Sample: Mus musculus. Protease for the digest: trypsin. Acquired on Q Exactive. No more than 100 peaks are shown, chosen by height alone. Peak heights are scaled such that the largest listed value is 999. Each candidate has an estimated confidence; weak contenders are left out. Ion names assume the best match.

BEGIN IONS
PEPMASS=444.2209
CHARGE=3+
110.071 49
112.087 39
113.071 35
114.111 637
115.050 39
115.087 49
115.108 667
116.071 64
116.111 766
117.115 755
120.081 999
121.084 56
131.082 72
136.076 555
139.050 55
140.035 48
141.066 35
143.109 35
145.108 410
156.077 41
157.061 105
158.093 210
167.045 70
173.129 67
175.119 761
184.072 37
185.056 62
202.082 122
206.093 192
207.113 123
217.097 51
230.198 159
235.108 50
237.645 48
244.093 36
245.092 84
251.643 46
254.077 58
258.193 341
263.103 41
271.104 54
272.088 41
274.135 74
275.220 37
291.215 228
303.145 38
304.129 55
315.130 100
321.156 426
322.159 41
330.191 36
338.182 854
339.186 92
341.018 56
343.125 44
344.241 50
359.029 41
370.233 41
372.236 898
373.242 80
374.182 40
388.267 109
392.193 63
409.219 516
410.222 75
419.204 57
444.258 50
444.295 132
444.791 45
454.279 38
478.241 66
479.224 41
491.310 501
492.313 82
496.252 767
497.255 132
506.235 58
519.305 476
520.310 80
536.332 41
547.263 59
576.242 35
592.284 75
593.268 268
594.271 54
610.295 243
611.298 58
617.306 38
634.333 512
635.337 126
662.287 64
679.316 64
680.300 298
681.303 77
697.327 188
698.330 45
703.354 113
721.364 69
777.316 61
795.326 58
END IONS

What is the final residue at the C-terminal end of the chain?
Arginine, R.

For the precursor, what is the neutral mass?
Neutral mass: 1329.641 Da; formula: (m/z − 1.00728) × 3.

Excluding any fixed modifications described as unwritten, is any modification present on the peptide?
Yes. On the peptide: an iTRAQ 4-plex tag on the N-terminus.

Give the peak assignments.
175.119 is y1 +R, 338.182 is y2 +Y, 409.219 is y3 +A, 496.252 is y4 +S, 610.295 is y5 +N, 697.327 is y6 +S, 258.193 is b1 +[+144.1021]-I, 372.236 is b2 +N, 519.305 is b3 +F, 634.333 is b4 +D, 721.364 is b5 +S, 158.093 is y1-NH3, 321.156 is y2-NH3, 392.193 is y3-NH3, 478.241 is y4-H2O, 479.224 is y4-NH3, 592.284 is y5-H2O, 593.268 is y5-NH3, 679.316 is y6-H2O, 680.300 is y6-NH3, 795.326 is y7-NH3, 617.306 is b4-NH3, 703.354 is b5-H2O, 230.198 is a1, 344.241 is a2, 491.310 is a3, 184.072 is internal SN-H2O, 202.082 is internal SN, 207.113 is internal AY-CO, 235.108 is internal AY, 263.103 is internal FD, 112.087 is immonium R-NH3, 120.081 is immonium F, 136.076 is immonium Y, 145.108 is cleaved tag, 114.111 is reporter, 115.108 is reporter, 116.111 is reporter, 117.115 is reporter, 121.084 is immonium F isotope, 322.159 is y2-NH3 isotope, 339.186 is y2 isotope, 373.242 is b2 isotope, 410.222 is y3 isotope, 492.313 is a3 isotope, 497.255 is y4 isotope, 520.310 is b3 isotope, 594.271 is y5-NH3 isotope, 611.298 is y5 isotope, 635.337 is b4 isotope, 681.303 is y6-NH3 isotope, 698.330 is y6 isotope

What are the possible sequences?
[+144.1021]-INFDSNSAYR - near certain, 99%

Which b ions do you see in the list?
b1, b2, b3, b4 and b5.

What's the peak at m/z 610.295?
The ion y5 gives the peak at m/z 610.295; it corresponds to the last 5 residues (NSAYR), charge 1+.